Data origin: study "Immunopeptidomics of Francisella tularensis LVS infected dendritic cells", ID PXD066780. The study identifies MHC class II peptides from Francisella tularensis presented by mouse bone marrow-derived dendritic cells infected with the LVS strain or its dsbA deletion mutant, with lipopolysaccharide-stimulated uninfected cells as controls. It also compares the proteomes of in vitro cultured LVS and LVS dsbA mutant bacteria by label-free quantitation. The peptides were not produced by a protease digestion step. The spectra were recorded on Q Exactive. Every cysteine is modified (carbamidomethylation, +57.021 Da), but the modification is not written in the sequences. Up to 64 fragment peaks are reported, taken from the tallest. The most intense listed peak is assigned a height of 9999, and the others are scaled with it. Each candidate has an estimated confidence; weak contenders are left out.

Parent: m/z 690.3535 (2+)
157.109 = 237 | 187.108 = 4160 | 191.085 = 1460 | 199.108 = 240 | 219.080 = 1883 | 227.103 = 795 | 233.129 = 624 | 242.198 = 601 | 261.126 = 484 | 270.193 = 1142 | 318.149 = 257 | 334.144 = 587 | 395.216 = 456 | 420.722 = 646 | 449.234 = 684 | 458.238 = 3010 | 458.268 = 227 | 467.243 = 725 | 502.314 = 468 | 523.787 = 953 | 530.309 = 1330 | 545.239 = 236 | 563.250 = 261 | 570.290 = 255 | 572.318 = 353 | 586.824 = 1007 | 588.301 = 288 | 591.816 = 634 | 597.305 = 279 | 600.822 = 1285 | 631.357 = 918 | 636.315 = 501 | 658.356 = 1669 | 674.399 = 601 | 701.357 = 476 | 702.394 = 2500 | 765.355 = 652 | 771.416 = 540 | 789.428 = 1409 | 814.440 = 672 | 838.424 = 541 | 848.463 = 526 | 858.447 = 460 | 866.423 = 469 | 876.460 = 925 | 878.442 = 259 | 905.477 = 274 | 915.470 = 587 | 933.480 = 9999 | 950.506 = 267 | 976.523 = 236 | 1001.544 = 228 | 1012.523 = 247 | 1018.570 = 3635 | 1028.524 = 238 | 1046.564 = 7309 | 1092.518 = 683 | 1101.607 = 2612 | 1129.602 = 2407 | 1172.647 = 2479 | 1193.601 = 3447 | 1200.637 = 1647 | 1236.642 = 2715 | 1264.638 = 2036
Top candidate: RLPYTASSGLM(ox)AP (0.99)
Chemical formula: C60H98N16O19S
Calculated mass: 1378.6915 Da
Precursor error: +0.7 ppm
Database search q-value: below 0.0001
Taxon: Mus musculus
Measured neutral mass: 1378.692 Da
Annotation: 187.108 y2 | 191.085 int(M(ox)A-CO) | 219.080 int(M(ox)A) | 233.129 int(PY-CO) | 242.198 a2 | 261.126 int(PY) | 270.193 b2 | 318.149 int(GLM(ox)) | 334.144 y3 | 395.216 b7++ | 458.238 b9-H2O++ | 467.243 b9++ | 502.314 a4 | 523.787 b10++ | 530.309 b4 | 588.301 b11-H2O++ | 597.305 b11++ | 631.357 b5 | 658.356 prec-CH4SO++ | 674.399 a6 | 702.394 b6 | 771.416 b7-H2O | 789.428 b7 | 848.463 a8 | 858.447 b8-H2O | 876.460 b8 | 915.470 b9-H2O | 933.480 b9 | 1018.570 a10 | 1046.564 b10 | 1129.602 b11-CH4SO | 1193.601 b11 | 1200.637 b12-CH4SO | 1236.642 a12 | 1264.638 b12